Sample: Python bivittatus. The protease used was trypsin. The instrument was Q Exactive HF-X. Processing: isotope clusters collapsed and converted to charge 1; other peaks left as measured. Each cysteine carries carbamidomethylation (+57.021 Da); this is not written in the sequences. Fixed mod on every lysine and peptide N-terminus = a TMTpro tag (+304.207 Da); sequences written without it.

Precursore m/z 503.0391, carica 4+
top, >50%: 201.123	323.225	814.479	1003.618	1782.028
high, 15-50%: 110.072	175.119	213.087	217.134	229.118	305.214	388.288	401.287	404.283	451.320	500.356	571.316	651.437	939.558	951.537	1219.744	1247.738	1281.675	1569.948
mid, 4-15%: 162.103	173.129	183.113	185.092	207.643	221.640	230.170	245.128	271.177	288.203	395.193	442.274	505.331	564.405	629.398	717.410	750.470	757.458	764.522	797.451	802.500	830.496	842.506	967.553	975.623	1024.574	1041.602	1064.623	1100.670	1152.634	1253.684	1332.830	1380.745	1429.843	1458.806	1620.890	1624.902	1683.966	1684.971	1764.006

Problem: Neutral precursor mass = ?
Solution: With 1.00728 as the proton mass, (m/z − 1.00728) × 4 = 2008.127 Da.

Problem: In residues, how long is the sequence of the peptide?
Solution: Its length is 15 residues.

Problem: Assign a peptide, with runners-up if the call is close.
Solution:
1) VEPDLSLHGQEVIIR - 99%

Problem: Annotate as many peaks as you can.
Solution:
m/z 110.072: imm(H)
m/z 175.119: y1
m/z 271.177: y2-NH3
m/z 288.203: y2
m/z 305.214: intact tag
m/z 401.287: y3
m/z 404.283: b1
m/z 500.356: y4
m/z 505.331: a2
m/z 629.398: y5
m/z 757.458: y6
m/z 797.451: y7-NH3
m/z 814.479: y7
m/z 951.537: y8
m/z 1064.623: y9
m/z 1380.745: b10
m/z 1458.806: y13-H2O

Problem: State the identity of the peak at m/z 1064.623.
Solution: The peak at m/z 1064.623 is the ion y9, which here means the last 9 residues (LHGQEVIIR), charge 1+.

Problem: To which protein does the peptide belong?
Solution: Myoglobin (MB, A0A9F2N9H4), residues 18 to 32.

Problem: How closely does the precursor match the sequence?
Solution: Against the calculated m/z of 503.0392, the error is -0.2 ppm.